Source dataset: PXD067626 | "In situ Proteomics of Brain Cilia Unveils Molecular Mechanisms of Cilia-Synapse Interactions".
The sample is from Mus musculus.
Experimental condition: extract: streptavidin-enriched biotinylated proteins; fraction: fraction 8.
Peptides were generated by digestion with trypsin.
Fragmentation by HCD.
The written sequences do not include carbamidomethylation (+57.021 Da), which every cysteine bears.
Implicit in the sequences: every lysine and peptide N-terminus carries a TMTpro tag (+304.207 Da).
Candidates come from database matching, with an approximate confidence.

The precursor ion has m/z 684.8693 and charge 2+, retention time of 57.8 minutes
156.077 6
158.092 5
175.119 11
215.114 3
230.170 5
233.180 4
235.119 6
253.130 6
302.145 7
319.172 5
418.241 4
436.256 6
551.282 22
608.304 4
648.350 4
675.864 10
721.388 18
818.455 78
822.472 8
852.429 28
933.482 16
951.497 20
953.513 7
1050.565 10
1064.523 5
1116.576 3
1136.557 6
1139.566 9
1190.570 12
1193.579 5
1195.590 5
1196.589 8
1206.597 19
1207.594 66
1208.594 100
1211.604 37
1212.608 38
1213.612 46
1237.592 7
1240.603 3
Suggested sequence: MDGLMVVSGR
Chance of being right: 99%
Other candidates: nothing close
Formula: C51[13C]7H102N14[15N]2O17S2
Theoretical neutral mass: 1367.7226 Da
Precursor error: +1.1 ppm
Source protein: Disco interacting protein 2 homolog C (Dip2c, E9PWR4)
Protein positions: 794-803
Marked peaks:
m/z 175.12: y1
m/z 319.17: y3
m/z 418.24: y4
m/z 648.35: y6
m/z 818.46: y8
m/z 933.48: y9
m/z 436.26: b1
m/z 551.28: b2
m/z 608.30: b3
m/z 721.39: b4
m/z 852.43: b5
m/z 951.50: b6
m/z 1050.57: b7
m/z 158.09: y1-17
m/z 215.11: y2-17
m/z 302.15: y3-17
m/z 675.86: precursor-18^2